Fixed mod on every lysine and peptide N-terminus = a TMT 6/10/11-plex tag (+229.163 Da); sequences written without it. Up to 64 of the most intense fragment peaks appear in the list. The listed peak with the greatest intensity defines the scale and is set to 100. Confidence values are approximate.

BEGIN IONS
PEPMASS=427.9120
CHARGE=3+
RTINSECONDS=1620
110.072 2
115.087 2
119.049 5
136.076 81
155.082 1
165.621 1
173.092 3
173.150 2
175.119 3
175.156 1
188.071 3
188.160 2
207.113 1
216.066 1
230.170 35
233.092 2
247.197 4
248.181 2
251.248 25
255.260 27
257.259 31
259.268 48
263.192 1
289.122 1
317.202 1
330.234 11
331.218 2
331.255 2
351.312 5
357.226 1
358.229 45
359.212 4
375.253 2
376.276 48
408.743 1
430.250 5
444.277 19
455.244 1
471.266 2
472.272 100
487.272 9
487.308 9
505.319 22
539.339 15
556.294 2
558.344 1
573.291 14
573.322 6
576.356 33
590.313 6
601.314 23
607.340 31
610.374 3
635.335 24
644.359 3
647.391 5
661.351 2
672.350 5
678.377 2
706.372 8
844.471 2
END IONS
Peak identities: {"136.076": "imm Y", "230.170": "tag ion", "330.234": "a1", "358.229": "b1", "376.276": "y1", "444.277": "a2", "455.244": "b2-NH3", "472.272": "b2", "487.308": "y2-H2O", "505.319": "y2", "558.344": "y3-H2O", "576.356": "y3", "607.340": "a3", "635.335": "b3", "647.391": "y4", "678.377": "a4", "706.372": "b4"}
Candidate: QNYAAEK - secure, 99%
Chemical formula: C51[13C]8H94N12[15N]2O17; Precursor error: +0.9 ppm; Intensity explained: 63%; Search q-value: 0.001; Protein: Late embryogenesis abundant protein ECP63-like domain-containing protein (KIW84_031478, A0A9D4XRX4)

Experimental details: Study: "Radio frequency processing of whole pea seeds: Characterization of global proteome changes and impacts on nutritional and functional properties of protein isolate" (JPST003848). The sample derives from Lathyrus oleraceus subsp. oleraceus. Sample details: material: seed protein isolate. Proteolytic enzyme: trypsin. For these measurements the instrument was Q Exactive.